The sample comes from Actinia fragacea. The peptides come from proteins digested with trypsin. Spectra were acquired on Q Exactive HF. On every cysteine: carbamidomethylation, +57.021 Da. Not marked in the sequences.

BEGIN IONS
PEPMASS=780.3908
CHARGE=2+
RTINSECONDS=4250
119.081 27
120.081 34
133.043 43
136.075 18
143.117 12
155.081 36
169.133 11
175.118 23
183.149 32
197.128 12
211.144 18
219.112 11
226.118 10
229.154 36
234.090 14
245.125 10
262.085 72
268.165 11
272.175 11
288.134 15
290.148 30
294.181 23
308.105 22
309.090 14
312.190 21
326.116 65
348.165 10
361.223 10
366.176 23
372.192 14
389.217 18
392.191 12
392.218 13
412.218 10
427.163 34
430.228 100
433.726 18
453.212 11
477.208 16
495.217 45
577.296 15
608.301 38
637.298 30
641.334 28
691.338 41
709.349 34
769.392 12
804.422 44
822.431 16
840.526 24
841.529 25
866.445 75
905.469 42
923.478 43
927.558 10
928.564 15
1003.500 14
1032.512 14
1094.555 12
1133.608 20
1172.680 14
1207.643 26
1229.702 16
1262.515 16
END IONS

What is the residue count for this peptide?
Residues: 13.

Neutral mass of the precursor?
The calculation (m/z − 1.00728) × 2 returns 1558.767 Da.

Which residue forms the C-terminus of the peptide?
Residue: phenylalanine (F).

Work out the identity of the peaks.
F immonium (120.08), C(cam) immonium (133.04), internal-ITP-H2O (294.18), y2-H2O (308.11), internal-ITP (312.19), y2 (326.12), b3-H2O (348.17), b3 (366.18), y3 (427.16), b4-H2O (477.21), b4 (495.22), b5 (608.30), y5 (637.30), b6-H2O (691.34), b6 (709.35), b7-H2O (804.42), b7 (822.43), b8-H2O (905.47), b8 (923.48), b10 (1133.61)

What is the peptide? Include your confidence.
1. EVHELTITPITCF: near certain

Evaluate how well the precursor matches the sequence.
The deviation from the calculated m/z of 780.3923 is -2.0 ppm.